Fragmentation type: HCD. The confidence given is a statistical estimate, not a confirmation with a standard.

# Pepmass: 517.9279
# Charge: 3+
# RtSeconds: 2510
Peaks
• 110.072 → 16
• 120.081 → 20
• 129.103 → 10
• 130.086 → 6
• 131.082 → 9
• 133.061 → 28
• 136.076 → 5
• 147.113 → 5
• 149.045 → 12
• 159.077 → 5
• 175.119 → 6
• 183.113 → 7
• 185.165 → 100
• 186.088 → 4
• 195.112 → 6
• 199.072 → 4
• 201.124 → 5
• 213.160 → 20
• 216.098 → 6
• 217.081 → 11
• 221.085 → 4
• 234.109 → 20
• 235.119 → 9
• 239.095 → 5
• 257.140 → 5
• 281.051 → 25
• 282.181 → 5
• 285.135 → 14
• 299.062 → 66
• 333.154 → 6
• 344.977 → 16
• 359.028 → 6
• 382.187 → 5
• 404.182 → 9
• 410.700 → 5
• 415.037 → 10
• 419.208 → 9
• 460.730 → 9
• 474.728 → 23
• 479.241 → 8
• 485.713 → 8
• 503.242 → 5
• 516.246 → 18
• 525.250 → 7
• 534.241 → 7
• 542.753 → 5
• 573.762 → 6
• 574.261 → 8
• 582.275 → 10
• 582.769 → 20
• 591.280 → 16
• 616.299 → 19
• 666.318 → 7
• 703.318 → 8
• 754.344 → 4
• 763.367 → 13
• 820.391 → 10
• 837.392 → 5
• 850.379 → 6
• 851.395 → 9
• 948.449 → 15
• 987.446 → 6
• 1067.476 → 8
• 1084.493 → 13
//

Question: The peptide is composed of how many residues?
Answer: 14 residues.

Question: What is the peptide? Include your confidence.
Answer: VLSAPPHFHFGQTN (very high)

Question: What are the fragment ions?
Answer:
133.061	y1
234.109	y2
703.318	y6
850.379	y7
987.446	y8
1084.493	y9
542.753	y9^2
591.280	y10^2
213.160	b2
216.098	y2-18
217.081	y2-17
485.713	y8-17^2
1067.476	y9-17
534.241	y9-17^2
582.275	y10-18^2
582.769	y10-17^2
282.181	b3-18
185.165	a2
131.082	internal SA-28
159.077	internal SA
183.113	internal LS-18
186.088	internal GQ
195.112	internal PP
201.124	internal LS
235.119	internal PH
257.140	internal HF-28
285.135	internal HF
333.154	internal FGQ
382.187	internal PHF
479.241	internal PPHF
616.299	internal PPHFH
666.318	internal PHFHF
763.367	internal PPHFHF
110.072	H immonium
120.081	F immonium